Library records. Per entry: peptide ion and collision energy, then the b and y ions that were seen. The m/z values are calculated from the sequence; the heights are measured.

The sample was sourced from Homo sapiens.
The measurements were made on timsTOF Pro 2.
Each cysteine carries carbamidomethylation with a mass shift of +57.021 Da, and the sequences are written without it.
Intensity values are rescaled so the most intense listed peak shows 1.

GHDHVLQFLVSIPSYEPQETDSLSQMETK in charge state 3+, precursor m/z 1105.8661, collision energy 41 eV
273.625 0.780 "b5^2", 467.730 0.768 "b8^2", 508.244 0.390 "y4",
546.242 0.415 "b5", 573.806 0.585 "b10^2", 617.322 0.732 "b11^2",
673.864 0.342 "b12^2", 723.334 0.439 "y6", 747.343 1.000 "y13^2",
787.385 0.500 "b7", 847.438 0.415 "b15^2", 911.960 0.374 "b16^2",
923.450 0.260 "y8", 934.453 0.264 "b8", 985.438 0.476 "y17^2",
1041.980 0.305 "y18^2", 1047.537 0.240 "b9", 1346.722 0.236 "b12",
1493.679 0.317 "y13"

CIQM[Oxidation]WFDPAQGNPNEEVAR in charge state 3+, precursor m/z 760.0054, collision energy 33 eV
407.706 0.735 "y7^2", 474.267 0.588 "y4", 493.239 0.790 "y9^2",
549.216 0.328 "b4", 603.310 0.332 "y5", 641.313 0.416 "y12^2",
717.353 0.198 "y6", 814.405 1.000 "y7", 928.448 0.555 "y8",
985.470 0.513 "y9", 1059.489 0.307 "y18^2", 1094.443 0.471 "b8",
1113.528 0.496 "y10", 1165.480 0.370 "b9", 1293.539 0.256 "b10"

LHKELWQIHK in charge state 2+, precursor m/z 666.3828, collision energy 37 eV
251.150 0.927 "b2", 284.172 0.932 "y2", 379.245 1.000 "b3",
397.256 0.631 "y3", 508.288 0.767 "b4", 621.372 0.757 "b5",
711.394 0.277 "y5", 824.478 0.417 "y6", 935.510 0.223 "b7",
1048.594 0.447 "b8", 1185.653 0.281 "b9"

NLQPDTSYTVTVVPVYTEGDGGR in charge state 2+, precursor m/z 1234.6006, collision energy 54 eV
356.193 0.888 "b3", 568.273 0.525 "b5", 590.253 0.318 "y6",
691.301 1.000 "y7", 854.364 0.737 "y8", 919.416 0.369 "b8",
1020.463 0.575 "b9", 1050.485 0.341 "y10", 1119.532 0.318 "b10",
1149.553 0.190 "y11"

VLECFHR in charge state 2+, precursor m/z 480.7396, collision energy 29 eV
312.178 0.325 "y2", 342.202 0.187 "b3", 459.246 0.197 "y3",
619.277 0.612 "y4", 748.320 1.000 "y5", 861.404 0.078 "y6"

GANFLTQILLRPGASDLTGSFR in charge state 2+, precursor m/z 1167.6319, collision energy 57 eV
390.177 0.527 "b4", 604.309 0.450 "b6", 680.373 0.494 "y6",
845.452 0.835 "b8", 953.469 0.868 "y9", 1107.543 1.000 "y11"

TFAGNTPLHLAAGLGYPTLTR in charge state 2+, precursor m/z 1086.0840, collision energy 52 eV
389.251 0.521 "y3", 491.225 0.551 "b5", 587.351 0.970 "y5",
592.273 0.767 "b6", 689.325 0.593 "b7", 750.414 0.599 "y6",
807.436 0.240 "y7", 920.520 1.000 "y8", 939.468 0.419 "b9",
977.541 0.557 "y9", 1048.579 0.419 "y10", 1052.552 0.240 "b10",
1119.616 0.401 "y11", 1123.589 0.359 "b11", 1194.627 0.365 "b12",
1232.700 0.222 "y12", 1369.759 0.084 "y13", 1584.817 0.503 "b16"

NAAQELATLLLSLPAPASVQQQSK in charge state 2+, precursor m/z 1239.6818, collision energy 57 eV
362.203 0.413 "y3", 385.183 0.862 "b4", 490.262 0.419 "y4",
618.321 0.469 "y5", 627.310 0.538 "b6", 698.347 0.531 "b7",
717.389 0.363 "y6", 799.394 0.719 "b8", 804.421 1.000 "y7",
875.458 0.288 "y8", 912.479 0.931 "b9", 972.511 0.500 "y9",
1025.563 0.981 "b10", 1043.548 0.438 "y10", 1138.647 0.500 "b11",
1140.601 0.744 "y11", 1225.679 0.438 "b12", 1253.685 0.681 "y12",
1338.763 0.375 "b13", 1340.717 0.538 "y13", 1453.801 0.312 "y14",
1566.885 0.300 "y15", 1679.969 0.281 "y16"

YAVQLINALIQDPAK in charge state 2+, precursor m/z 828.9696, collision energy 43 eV
235.108 0.406 "b2", 315.203 0.594 "y3", 334.176 0.882 "b3",
430.230 0.735 "y4", 462.235 0.830 "b4", 558.288 0.747 "y5",
575.319 0.300 "b5", 671.372 0.618 "y6", 688.403 0.547 "b6",
784.456 0.888 "y7", 802.446 0.318 "b7", 855.493 1.000 "y8",
873.483 0.953 "b8", 969.536 0.641 "y9", 986.567 0.465 "b9",
1082.620 0.512 "y10", 1195.704 0.482 "y11", 1323.763 0.400 "y12"

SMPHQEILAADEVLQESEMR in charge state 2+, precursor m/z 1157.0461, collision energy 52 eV
435.202 0.854 "y3", 581.250 0.178 "b5", 710.293 0.529 "b6",
823.377 0.656 "b7", 936.461 1.000 "b8", 991.488 0.644 "y8",
1007.498 0.357 "b9", 1120.530 0.529 "y9", 1235.557 0.458 "y10",
1421.673 0.146 "b13"

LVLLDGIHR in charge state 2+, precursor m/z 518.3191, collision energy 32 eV
326.244 0.171 "b3", 425.262 0.134 "y3", 482.283 0.390 "y4",
597.310 0.568 "y5", 710.394 0.679 "y6", 823.478 1.000 "y7",
922.547 0.087 "y8"